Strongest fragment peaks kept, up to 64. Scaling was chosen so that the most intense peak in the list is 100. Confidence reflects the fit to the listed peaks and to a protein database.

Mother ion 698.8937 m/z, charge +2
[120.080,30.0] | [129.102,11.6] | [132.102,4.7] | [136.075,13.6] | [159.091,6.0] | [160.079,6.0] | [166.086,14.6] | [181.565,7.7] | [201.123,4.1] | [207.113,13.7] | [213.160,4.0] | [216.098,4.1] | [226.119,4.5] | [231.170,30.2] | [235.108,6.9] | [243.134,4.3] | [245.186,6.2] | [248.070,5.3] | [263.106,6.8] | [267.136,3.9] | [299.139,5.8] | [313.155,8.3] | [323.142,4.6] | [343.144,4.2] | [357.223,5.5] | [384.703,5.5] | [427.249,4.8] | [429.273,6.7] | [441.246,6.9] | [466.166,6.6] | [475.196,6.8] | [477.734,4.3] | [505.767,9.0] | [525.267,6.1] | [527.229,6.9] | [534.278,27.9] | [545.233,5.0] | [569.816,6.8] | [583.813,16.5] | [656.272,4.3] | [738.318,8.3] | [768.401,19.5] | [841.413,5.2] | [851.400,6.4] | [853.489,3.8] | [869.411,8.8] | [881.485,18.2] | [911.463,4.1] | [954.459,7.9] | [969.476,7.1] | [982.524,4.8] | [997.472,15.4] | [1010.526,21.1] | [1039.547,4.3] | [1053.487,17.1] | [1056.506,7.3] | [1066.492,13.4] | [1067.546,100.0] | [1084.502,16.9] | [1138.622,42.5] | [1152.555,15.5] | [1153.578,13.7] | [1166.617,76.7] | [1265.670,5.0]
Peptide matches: {"LSRPQDALEGVVL": 0.99}
Modifications: none
Theoretical neutral mass: 1395.7722 Da
Intensity explained: 53%
Bonds covered: 8 of 12
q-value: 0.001
Observed mass: 1395.773 Da
Identified fragments:
y(1)	132.102
b(2)	201.123
y(2)-H2O	213.160
int(PQ)	226.119
y(2)	231.170
int(LE)	243.134
b(3)	357.223
b(7)++	384.703
b(8)++	441.246
b(9)++	505.767
b(10)-H2O++	525.267
b(10)++	534.278
b(11)++	583.813
b(7)	768.401
a(8)	853.489
b(8)	881.485
b(9)	1010.526
a(10)	1039.547
b(10)	1067.546
a(11)	1138.622
b(11)	1166.617

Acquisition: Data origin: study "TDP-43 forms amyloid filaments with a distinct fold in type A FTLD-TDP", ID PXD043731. The material is from Homo sapiens. Proteolysis was carried out with chymotrypsin. Data were collected with HCD fragmentation on Orbitrap Eclipse.